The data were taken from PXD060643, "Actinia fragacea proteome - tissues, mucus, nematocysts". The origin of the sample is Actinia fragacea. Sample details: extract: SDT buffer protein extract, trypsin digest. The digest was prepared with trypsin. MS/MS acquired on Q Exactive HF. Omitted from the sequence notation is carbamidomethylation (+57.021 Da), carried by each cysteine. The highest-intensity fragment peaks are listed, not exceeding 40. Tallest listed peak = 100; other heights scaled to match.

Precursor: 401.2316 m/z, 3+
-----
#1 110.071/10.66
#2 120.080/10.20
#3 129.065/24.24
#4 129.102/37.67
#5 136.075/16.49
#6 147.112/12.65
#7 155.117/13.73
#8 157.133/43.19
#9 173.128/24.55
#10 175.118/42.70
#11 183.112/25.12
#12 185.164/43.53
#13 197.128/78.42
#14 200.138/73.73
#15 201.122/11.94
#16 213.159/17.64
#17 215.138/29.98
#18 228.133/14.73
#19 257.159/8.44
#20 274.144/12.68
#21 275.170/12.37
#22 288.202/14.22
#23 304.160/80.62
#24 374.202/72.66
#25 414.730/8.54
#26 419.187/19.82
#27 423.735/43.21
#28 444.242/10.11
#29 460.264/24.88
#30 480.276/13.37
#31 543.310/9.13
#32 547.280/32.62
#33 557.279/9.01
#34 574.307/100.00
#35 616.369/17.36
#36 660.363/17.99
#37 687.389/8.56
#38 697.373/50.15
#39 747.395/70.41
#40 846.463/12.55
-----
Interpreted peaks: 175.118 is y1 +R; 304.160 is y2 +E; 419.187 is y3 +D; 547.280 is y4 +K; 274.144 is y4²⁺; 660.363 is y5 +L; 747.395 is y6 +S; 374.202 is y6²⁺; 846.463 is y7 +V; 423.735 is y7²⁺; 480.276 is y8²⁺ +I; 414.730 is y7-H2O²⁺; 215.138 is a2; 444.242 is SLKD internal
Suggested sequence: EIIVSLKDER, probability 99%
Modified residues: none
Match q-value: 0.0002
Protein match: Basic leucine zipper and W2 domain-containing protein 1-like (LOC116300037, A0A6P8IBI0)
Residues: 277-286
Order not shown by the fragments: E1-I2